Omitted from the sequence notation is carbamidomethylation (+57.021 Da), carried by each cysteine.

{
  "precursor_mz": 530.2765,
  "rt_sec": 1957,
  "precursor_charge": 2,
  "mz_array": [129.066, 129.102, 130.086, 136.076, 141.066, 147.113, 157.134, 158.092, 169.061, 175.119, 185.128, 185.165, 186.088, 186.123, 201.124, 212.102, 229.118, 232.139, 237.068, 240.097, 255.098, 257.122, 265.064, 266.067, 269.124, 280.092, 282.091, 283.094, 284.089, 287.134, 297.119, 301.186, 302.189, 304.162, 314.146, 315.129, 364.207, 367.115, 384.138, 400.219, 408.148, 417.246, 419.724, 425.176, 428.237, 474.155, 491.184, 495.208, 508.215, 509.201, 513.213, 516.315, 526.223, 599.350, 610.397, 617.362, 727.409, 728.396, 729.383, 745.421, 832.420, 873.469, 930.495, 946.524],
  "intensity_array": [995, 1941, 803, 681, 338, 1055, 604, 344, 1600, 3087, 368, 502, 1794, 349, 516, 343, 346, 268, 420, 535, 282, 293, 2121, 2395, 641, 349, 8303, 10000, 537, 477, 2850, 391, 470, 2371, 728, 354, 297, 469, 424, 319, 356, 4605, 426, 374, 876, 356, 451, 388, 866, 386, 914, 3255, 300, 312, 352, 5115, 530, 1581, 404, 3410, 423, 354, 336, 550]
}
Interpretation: EGQQTVIER [high]
PTMs: none
Elemental formula: C43H74N14O17
Calculated monoisotopic mass: 1058.5356 Da
Precursor error: +2.6 ppm
Explained intensity: 45%
Bonds covered: 7 of 8
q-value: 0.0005
Order not shown by the fragments: G2-Q3
Identified fragments: 617.362 -> y5; 417.246 -> y3; 745.421 -> y6; 516.315 -> y4; 175.119 -> y1; 297.119 -> b3-H2O; 304.162 -> y2; 186.088 -> int. GQ; 169.061 -> b2-H2O; 728.396 -> y6-NH3; 428.237 -> y7-H2O++; 314.146 -> int. GQQ; 727.409 -> y6-H2O; 201.124 -> int. TV; 287.134 -> a3; 425.176 -> b4-H2O; 315.129 -> b3; 158.092 -> y1-NH3; 930.495 -> y8; 400.219 -> y3-NH3; 599.350 -> y5-H2O; 526.223 -> b5-H2O; 364.207 -> y6-H2O++

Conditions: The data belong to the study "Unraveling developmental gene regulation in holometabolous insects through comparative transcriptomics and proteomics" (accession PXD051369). Biological source: Bombyx mori. The sample: material: whole animal; time: egg, freshly laid (white); stage: egg. Digestion was done with trypsin. Data were collected with HCD fragmentation on Orbitrap Exploris 480.